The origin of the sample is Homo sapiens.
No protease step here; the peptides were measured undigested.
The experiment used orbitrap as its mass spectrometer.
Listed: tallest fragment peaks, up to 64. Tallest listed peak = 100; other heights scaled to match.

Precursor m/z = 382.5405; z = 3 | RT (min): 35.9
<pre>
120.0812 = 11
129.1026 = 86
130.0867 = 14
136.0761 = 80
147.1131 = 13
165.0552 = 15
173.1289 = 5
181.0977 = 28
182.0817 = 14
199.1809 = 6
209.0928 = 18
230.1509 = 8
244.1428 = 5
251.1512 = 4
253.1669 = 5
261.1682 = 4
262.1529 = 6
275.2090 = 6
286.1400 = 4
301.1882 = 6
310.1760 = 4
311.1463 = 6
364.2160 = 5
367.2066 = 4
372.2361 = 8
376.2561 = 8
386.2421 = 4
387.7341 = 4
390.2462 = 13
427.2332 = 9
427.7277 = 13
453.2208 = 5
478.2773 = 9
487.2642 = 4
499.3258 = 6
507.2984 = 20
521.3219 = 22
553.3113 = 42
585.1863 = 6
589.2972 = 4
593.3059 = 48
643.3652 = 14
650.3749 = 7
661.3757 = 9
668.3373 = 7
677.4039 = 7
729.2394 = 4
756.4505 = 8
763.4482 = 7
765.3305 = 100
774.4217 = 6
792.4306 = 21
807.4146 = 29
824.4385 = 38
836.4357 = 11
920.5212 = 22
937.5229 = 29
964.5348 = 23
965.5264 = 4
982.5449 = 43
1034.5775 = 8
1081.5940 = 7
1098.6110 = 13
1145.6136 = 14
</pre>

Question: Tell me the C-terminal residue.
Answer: Tyrosine (Y)

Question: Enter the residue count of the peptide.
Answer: It has 9 residues.

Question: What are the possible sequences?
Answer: [Gln->pyro-Glu]-QPLRDSRKY
Est. probability: 0.99
Lower-ranked matches: nothing close

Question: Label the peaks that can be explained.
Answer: 136.0761 (imm(Y)) | 181.0977 (a2) | 182.0817 (y1) | 209.0928 (b2) | 310.1760 (y2) | 372.2361 (internal-SRK) | 478.2773 (b4) | 487.2642 (internal-DSRK) | 553.3113 (y4) | 593.3059 (b5) | 668.3373 (y5) | 807.4146 (y6-17) | 824.4385 (y6) | 836.4357 (b7) | 937.5229 (y7) | 964.5348 (b8) | 1034.5775 (y8) | 1145.6136 (parent)

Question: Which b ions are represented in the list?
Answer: b2, b4, b5, b7 and b8.